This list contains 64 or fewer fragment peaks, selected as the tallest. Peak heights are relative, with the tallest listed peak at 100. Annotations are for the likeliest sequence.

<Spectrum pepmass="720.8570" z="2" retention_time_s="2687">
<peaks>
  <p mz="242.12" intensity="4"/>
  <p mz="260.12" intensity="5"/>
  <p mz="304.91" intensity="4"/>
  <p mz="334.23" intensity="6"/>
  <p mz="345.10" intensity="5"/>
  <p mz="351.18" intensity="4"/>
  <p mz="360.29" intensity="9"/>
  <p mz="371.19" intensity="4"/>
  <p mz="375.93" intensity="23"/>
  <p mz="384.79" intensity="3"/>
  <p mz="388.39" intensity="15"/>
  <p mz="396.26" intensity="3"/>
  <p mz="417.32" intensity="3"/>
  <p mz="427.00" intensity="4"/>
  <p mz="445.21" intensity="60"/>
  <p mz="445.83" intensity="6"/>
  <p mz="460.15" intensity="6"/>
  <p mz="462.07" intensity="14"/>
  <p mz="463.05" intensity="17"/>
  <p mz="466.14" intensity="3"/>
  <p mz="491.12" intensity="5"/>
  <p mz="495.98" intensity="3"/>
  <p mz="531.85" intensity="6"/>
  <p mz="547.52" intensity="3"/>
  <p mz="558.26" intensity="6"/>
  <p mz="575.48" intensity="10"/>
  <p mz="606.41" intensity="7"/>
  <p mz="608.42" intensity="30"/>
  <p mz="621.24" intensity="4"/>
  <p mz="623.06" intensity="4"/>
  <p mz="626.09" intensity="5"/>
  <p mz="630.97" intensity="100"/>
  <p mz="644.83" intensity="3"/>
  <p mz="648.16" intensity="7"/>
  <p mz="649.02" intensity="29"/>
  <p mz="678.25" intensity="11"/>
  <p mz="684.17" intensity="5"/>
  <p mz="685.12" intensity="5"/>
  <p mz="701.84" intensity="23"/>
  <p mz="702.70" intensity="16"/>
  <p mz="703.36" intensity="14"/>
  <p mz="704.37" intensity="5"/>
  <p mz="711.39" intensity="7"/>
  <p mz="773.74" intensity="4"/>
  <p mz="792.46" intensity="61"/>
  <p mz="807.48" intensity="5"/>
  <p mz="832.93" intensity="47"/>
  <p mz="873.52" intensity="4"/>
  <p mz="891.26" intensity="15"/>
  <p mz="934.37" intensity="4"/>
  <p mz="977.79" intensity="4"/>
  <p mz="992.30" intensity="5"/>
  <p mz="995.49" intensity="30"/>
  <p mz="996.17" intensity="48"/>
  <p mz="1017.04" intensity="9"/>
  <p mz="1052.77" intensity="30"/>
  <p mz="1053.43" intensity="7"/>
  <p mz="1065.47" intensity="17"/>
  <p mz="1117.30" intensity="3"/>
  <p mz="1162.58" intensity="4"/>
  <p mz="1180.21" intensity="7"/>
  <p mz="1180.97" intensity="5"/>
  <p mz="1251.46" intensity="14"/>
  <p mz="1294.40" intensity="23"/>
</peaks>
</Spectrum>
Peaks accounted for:
y2: 260.12
y4: 445.21
y5: 608.42
y7: 792.46
y8: 891.26
y10: 1065.47
y12: 1251.46
b2: 304.91
b3: 375.93
b4: 463.05
b6: 649.02
b8: 832.93
b9: 996.17
b10: 1053.43
b12: 1294.40
y2-H2O: 242.12
y3-NH3: 371.19
y4-H2O: 427.00
b5-H2O: 531.85
b6-H2O: 630.97
Peptide: (ac)-M(ox)DASSVALYGQLK (almost certain, 99%)
Mods: acetylation on the N-terminus and oxidation on M1; Molecular formula: C62H101N15O22S; Monoisotopic mass: 1439.6966 Da; Mass error: +2.0 ppm; Matched intensity: 61%; Cleavages seen: 11 of 12; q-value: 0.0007; Order taken from the database: A7-L8

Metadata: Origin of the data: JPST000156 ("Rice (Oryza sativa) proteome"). The sample was obtained from Oryza sativa. The sample: material: undifferentiated cultured cells; extract: tryptic digest; fraction: SCX flow-through. The digesting enzyme was trypsin. Spectra were acquired by CID fragmentation; the instrument was LTQ Orbitrap. Fragment tolerance: 0.5 m/z.